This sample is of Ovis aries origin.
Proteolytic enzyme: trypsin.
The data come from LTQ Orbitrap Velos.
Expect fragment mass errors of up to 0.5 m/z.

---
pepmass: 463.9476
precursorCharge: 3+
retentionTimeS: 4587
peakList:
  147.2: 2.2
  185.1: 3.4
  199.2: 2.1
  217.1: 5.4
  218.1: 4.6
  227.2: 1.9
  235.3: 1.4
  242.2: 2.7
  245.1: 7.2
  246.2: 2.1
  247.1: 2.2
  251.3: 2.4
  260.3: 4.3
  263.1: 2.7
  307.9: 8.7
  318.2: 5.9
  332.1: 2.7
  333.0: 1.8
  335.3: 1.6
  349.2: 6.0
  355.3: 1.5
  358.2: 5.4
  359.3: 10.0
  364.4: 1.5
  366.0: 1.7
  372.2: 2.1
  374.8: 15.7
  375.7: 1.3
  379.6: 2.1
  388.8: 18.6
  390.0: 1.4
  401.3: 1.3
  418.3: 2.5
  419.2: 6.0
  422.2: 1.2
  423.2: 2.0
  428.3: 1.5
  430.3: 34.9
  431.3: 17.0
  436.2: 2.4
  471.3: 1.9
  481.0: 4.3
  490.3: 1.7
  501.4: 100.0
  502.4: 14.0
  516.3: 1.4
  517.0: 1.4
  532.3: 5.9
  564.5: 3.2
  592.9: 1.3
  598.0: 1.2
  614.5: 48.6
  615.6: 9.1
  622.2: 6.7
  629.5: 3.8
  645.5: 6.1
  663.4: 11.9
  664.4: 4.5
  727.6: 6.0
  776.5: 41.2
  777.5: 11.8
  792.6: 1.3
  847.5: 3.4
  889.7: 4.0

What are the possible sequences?
FDRPFLIAAVLK - firm, 99%

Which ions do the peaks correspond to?
147.2 is y1; 242.2 is y2-H2O; 245.1 is b2-H2O; 251.3 is y5^2; 260.3 is y2; 263.1 is b2; 307.9 is y6^2; 359.3 is y3; 388.8 is b6^2; 419.2 is b3; 430.3 is y4; 481.0 is b8^2; 501.4 is y5; 502.4 is y5+i; 564.5 is y10^2; 614.5 is y6; 615.6 is y6+i; 663.4 is b5; 664.4 is b5+i; 727.6 is y7; 776.5 is b6; 777.5 is b6+i

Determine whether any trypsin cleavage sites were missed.
None present.

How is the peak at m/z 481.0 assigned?
The peak at m/z 481.0 is b8^2: the first 8 residues (FDRPFLIA), charge 2+.

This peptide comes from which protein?
Serpin domain-containing protein (JEQ12_008024, A0A835ZYK2), residues 388 to 399 (not unique: other genes encoding it, 1).

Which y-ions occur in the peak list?
y1, y2, y3, y4, y5, y6, y7 and y10.